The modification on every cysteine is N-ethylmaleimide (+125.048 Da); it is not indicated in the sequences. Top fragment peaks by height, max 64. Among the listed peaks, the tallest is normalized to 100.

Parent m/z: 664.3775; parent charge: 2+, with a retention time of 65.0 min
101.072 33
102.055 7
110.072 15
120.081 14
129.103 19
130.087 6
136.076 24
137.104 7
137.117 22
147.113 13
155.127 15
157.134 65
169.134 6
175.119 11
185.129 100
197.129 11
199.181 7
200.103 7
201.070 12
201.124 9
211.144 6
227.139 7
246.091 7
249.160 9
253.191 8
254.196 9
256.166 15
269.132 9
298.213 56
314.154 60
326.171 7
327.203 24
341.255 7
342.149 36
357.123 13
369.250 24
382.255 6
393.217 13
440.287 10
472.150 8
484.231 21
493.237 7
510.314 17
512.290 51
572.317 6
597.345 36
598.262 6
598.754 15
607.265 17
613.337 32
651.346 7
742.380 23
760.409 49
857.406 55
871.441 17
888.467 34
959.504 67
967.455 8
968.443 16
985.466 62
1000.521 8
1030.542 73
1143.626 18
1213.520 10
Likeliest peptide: ALIAAQYSGAQVK(+8.01)
Confidence: secure
Mods: a heavy SILAC label on K13
Molecular formula: C53[13C]6H98N14[15N]2O18
Monoisotopic mass: 1326.7387 Da
Mass error: +1.3 ppm
Matched intensity: 51%
Bonds covered: 10 of 12
Protein's organism: Drosophila melanogaster
Measured neutral mass: 1326.740 Da
Matched peaks: 101.072 imm(Q) | 136.076 imm(Y) | 137.117 y1-18 | 155.127 y1 | 157.134 a2 | 185.129 b2 | 200.103 internal-AQ | 254.196 y2 | 256.166 internal-IAA | 298.213 b3 | 341.255 a4 | 369.250 b4 | 382.255 y3 | 440.287 b5 | 510.314 y5 | 572.317 y11^2+ | 597.345 y6 | 760.409 y7 | 871.441 y8-17 | 888.467 y8 | 959.504 y9 | 1030.542 y10 | 1143.626 y11

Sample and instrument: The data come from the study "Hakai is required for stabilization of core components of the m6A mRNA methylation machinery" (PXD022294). The sample comes from Drosophila melanogaster. Recorded for this sample: strain: S2R+; material: cells; silac mix: Hakai knockdown (heavy) vs lacZ control knockdown (light), forward. Digestion of the proteins employed trypsin. Precursors were fragmented using HCD; instrument: Q Exactive Plus.